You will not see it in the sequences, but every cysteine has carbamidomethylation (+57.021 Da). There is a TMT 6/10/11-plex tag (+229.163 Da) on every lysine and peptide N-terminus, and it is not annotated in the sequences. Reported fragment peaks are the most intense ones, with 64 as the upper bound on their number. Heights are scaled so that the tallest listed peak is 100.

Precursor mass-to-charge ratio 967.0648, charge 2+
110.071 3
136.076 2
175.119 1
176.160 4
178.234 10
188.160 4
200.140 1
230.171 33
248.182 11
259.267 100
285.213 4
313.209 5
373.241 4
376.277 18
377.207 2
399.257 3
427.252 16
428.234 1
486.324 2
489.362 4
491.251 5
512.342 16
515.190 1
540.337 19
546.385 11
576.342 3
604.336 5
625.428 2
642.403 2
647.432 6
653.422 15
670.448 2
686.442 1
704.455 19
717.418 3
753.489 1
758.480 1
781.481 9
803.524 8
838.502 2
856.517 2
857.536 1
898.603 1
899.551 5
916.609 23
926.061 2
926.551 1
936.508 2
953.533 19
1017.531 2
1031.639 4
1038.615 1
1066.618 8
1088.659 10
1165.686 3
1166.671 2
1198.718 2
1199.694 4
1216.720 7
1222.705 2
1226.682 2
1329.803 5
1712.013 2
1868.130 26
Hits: {"M(ox)NIIQGN(deam)LVGTGLK": 0.99}
Mods: oxidation on M1 and deamidation on N7 | Error: +1.6 ppm | Intensity explained: 54% | Neutral mass: 1932.115 Da | Order not fixed by the main ion series: none
Fragment assignments: tag ion = 230.17, y1 = 376.28, b1 = 377.21, b2-CH4SO = 427.25, y2 = 489.36, b2 = 491.25, b3-CH4SO = 540.34, y3 = 546.39, a3 = 576.34, b3 = 604.34, y4 = 647.43, b4-CH4SO = 653.42, y5-H2O = 686.44, y5 = 704.46, b4 = 717.42, b5-CH4SO = 781.48, y6 = 803.52, b6-CH4SO = 838.50, y7-H2O = 898.60, y7 = 916.61, b7-CH4SO = 953.53, b7 = 1017.53, y8 = 1031.64, b8-CH4SO = 1066.62, y9 = 1088.66, b9-CH4SO = 1165.69, y10-NH3 = 1199.69, y10 = 1216.72, b10-CH4SO = 1222.71, y11 = 1329.80

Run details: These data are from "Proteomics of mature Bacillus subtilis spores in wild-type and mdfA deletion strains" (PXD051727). The sample analysed here came from Bacillus subtilis PY79. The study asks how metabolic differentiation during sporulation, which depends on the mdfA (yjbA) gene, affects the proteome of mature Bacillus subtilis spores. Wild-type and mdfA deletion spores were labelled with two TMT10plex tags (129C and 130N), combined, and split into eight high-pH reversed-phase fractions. Proteins were proteolysed with trypsin. The peptides were measured on Orbitrap Fusion.